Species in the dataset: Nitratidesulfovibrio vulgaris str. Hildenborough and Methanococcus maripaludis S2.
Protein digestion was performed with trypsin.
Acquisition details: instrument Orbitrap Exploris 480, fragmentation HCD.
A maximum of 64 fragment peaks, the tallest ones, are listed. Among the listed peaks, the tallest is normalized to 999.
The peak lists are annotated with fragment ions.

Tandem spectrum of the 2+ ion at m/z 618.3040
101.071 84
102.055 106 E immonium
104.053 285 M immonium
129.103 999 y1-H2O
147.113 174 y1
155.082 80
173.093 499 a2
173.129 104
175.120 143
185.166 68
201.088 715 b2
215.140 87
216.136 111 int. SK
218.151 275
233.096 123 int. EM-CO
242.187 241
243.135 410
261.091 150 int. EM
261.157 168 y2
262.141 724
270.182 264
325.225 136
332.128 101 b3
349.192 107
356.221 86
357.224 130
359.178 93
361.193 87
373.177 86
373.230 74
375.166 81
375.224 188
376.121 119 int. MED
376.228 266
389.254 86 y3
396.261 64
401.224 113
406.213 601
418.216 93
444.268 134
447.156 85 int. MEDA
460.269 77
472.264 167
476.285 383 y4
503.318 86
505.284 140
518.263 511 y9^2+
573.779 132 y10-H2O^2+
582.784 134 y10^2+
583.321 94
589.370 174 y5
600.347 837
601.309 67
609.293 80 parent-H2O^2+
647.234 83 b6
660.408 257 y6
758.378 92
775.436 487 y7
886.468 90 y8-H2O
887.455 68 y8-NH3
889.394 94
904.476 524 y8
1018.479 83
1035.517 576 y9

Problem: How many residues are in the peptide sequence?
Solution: 11 amino acid residues.

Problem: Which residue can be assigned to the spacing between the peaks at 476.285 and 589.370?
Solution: The gap equals 113.085 and corresponds to leucine or isoleucine (L/I), which has a residue mass of 113.084.

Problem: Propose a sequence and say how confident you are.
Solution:
1. AEMEDAISKNK	very strong

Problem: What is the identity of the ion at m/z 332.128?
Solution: The signal at m/z 332.128 corresponds to b3, namely the first 3 residues (AEM), charge 1+.

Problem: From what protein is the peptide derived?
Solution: 4-hydroxy-tetrahydrodipicolinate reductase (dapB, Q6LYR5, Methanococcus maripaludis), residues 112 to 122.

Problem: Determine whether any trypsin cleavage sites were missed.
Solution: 1 missed: after K9.

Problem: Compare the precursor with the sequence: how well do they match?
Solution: Referenced to the computed m/z of 618.3005, the error is +5.7 ppm.